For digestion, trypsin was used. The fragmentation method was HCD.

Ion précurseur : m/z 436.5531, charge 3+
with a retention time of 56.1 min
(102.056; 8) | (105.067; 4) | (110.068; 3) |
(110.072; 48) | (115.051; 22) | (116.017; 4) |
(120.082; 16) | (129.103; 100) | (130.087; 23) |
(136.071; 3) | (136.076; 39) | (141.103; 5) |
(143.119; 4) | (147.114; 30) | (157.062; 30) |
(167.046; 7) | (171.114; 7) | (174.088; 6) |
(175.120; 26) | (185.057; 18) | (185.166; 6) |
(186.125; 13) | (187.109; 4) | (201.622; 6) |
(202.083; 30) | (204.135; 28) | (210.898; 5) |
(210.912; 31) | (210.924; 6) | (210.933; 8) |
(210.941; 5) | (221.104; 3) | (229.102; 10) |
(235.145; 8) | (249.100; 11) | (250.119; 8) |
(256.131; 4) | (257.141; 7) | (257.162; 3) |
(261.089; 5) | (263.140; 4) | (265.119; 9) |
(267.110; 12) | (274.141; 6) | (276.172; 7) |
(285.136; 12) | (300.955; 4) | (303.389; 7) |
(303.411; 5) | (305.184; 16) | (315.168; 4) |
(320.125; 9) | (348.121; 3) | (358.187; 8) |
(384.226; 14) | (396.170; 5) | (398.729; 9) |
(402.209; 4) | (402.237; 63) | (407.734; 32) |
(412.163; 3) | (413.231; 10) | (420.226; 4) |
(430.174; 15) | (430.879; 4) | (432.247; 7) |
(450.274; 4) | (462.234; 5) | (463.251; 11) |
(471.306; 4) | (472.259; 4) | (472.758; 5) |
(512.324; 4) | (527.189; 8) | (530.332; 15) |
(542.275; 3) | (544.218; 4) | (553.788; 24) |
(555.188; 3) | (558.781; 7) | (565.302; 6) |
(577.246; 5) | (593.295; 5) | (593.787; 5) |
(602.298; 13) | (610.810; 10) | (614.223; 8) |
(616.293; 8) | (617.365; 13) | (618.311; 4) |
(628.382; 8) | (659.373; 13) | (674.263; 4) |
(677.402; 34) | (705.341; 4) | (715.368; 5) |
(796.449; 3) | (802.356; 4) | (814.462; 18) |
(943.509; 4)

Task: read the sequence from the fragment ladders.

For the precursor at m/z 436.5531 in charge state 3+, the neutral mass is 1306.637 Da.

y ladder as read from the C-terminus, with water plus a proton (19.018) as the base:
y1 147.114: +128.096 = K
y2 204.135: +57.021 = G
y3 305.184: +101.049 = T
y4 402.237: +97.053 = P
y5 530.332: +128.095 = K
y6 677.402: +147.070 = F
y7 814.462: +137.060 = H
y8 943.509: +129.047 = E
MH+ - last y ion: 364.14 = a gap that this step does not resolve

From these steps alone: <gap 364.14>EHFKPTGK.

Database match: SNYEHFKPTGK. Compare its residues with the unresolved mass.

The gap of 364.14 is SNY, calculated 364.138.
Peptide mass: 1306.631 Da (calculated).

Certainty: 99%
Marked peaks: 102.06 -> imm E; 110.07 -> imm H; 120.08 -> imm F; 129.10 -> y1-H2O; 130.09 -> y1-NH3; 136.08 -> imm Y; 147.11 -> y1; 174.09 -> a2; 185.06 -> b2-NH3; 186.13 -> y2-H2O; 187.11 -> y2-NH3; 201.62 -> y4++; 202.08 -> b2; 204.14 -> y2; 249.10 -> EH-H2O internal; 256.13 -> PTG internal; 257.14 -> HF-CO internal; 267.11 -> EH internal; 276.17 -> FK internal; 285.14 -> HF internal; 305.18 -> y3; 348.12 -> b3-NH3; 384.23 -> y4-H2O; 398.73 -> y7-H2O++; 402.24 -> y4; 407.73 -> y7++; 412.16 -> YEH-H2O internal; 413.23 -> HFK internal; 430.17 -> YEH internal; 430.88 -> prec-NH3+++; 463.25 -> y8-H2O++; 472.26 -> y8++; 512.32 -> y5-H2O; 530.33 -> y5; 542.28 -> EHFK internal; 544.22 -> NYEH internal; 553.79 -> y9++; 577.25 -> YEHF internal; 602.30 -> y10-NH3++; 610.81 -> y10++; 614.22 -> b5-NH3; 677.40 -> y6; 796.45 -> y7-H2O; 814.46 -> y7; 943.51 -> y8